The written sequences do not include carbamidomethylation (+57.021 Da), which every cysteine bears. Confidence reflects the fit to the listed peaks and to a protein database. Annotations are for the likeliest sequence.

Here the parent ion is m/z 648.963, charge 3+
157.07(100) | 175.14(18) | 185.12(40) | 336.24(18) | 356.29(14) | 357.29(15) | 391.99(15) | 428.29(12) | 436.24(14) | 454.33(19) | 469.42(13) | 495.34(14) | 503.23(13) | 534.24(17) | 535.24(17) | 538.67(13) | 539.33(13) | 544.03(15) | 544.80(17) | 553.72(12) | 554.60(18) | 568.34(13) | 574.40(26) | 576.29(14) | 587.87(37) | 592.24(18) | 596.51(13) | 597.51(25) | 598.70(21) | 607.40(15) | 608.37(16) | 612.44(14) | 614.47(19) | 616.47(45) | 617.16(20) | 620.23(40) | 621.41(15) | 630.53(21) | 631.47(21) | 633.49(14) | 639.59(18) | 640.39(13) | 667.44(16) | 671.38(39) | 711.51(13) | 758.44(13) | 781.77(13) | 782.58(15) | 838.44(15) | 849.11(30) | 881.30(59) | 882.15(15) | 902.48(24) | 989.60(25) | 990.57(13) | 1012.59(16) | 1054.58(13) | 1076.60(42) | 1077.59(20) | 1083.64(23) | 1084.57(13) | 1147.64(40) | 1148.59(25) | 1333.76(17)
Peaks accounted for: y1 +R = 175.14, y4 +HM[Oxidation]D = 574.40, y5 +P = 671.38, y5^2 = 336.24, y6 +S = 758.44, y8 +GS = 902.48, y9 +S = 989.60, y9^2 = 495.34, y10 +S = 1076.60, y11 +A = 1147.64, y13 +SV = 1333.76, y13^2 = 667.44, y18^2 = 881.30, y18^3 = 587.87, y19^3 +P = 620.23, b2 +SP = 185.12, b5 +PTA = 454.33, b7 +SA = 612.44, b5-H2O = 436.24, a2 = 157.07, y9 13C = 990.57, y10 13C = 1077.59, y11 13C = 1148.59
Top hit: SPPTASASVASSGSSPHM[Oxidation]DR
Confidence: almost certain, 99%
Modified residues: oxidation on M18
Molecular formula: C77H125N25O32S
Monoisotopic mass: 1943.8643 Da
Explained intensity: 49%
Backbone bonds with an ion: 12 of 19
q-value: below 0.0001
Source protein: ATPTG10-like domain-containing protein (TGME49_214930, A0A125YMA8)
Location: 2-21
Neutral mass: 1943.867 Da

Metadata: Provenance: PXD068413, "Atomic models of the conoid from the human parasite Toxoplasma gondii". Species: Toxoplasma gondii. Proteins were cut into peptides with trypsin. The measurements were made on Orbitrap Eclipse. The fragment scans are low resolution (about ±0.5 m/z).